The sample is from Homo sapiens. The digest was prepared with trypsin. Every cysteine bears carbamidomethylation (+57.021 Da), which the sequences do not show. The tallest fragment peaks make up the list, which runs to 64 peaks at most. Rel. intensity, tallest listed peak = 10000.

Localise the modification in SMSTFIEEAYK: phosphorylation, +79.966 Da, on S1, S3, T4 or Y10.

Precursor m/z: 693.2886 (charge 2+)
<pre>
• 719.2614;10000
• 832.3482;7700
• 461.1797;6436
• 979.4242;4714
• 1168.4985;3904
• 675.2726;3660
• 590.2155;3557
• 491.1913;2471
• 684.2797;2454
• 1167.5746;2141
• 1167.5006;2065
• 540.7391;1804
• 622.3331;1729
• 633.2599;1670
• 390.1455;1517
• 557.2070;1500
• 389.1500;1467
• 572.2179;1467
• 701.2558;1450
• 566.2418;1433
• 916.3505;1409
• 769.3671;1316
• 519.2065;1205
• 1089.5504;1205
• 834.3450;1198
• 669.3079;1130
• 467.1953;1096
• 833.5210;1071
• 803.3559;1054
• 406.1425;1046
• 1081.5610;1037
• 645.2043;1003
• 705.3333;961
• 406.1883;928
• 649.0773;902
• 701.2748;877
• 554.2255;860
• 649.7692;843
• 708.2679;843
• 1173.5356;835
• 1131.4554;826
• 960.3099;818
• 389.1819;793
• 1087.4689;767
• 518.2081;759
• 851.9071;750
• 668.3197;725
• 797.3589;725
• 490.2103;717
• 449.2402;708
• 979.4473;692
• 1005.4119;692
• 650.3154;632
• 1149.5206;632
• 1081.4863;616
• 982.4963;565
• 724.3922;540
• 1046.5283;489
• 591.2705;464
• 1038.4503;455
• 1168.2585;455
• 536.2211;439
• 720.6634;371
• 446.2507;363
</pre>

Localization to Y10 is in line with y3 at 461.1797, y5 at 719.2614 and y6 at 832.3482; localization to T4 is not. y3 at 461.1797, y5 at 719.2614 and y6 at 832.3482: consistent with Y10, not with S3. Compatible with y3 at 461.1797, y5 at 719.2614 and y6 at 832.3482: Y10. Not compatible: S1. Position of the modification: Y10. Written out: SMSTFIEEAY[Phospho]K.

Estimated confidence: very high
Matched peaks: b4-H2O 389.1500 | y2 390.1455 | internal STFI 449.2402 | y3 461.1797 | internal MSTF 467.1953 | y7^2 490.2103 | b5-H2O 536.2211 | y8^2 540.7391 | b5 554.2255 | y4-H2O 572.2179 | y4 590.2155 | y10^2 649.7692 | prec-H2O^2 684.2797 | y5-H2O 701.2558 | y5 719.2614 | y6 832.3482 | y7 979.4242 | y9 1167.5006